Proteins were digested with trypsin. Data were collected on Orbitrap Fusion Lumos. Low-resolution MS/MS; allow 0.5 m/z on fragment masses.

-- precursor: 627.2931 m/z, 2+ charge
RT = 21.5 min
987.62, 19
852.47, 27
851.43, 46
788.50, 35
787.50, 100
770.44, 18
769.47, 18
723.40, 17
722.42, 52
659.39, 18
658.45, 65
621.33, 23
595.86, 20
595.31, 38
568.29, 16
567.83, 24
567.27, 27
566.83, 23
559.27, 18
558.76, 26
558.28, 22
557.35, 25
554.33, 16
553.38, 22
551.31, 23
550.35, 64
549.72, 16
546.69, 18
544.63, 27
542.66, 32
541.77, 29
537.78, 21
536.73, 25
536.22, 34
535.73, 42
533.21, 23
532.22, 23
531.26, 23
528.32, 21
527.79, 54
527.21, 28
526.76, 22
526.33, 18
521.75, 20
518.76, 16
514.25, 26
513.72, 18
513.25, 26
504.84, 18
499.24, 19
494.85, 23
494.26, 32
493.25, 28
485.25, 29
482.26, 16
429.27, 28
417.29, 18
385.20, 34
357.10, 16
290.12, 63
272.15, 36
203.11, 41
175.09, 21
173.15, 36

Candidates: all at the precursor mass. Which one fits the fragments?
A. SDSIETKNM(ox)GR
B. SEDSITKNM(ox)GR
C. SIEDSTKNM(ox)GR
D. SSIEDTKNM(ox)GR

SDSIETKNM(ox)GR, option A. Matched ions (b and y): 10 for A, 6 for B, 6 for C and 6 for D.

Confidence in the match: 99%
Marked peaks:
- 175.09: a2 or y1
- 203.11: b2
- 272.15: b3-H2O
- 290.12: b3
- 385.20: b4-H2O
- 493.25: y4
- 526.33: y9++
- 532.22: b5
- 621.33: y5
- 722.42: y6
- 723.40: y6 isotope
- 851.43: y7
- 852.47: y7 isotope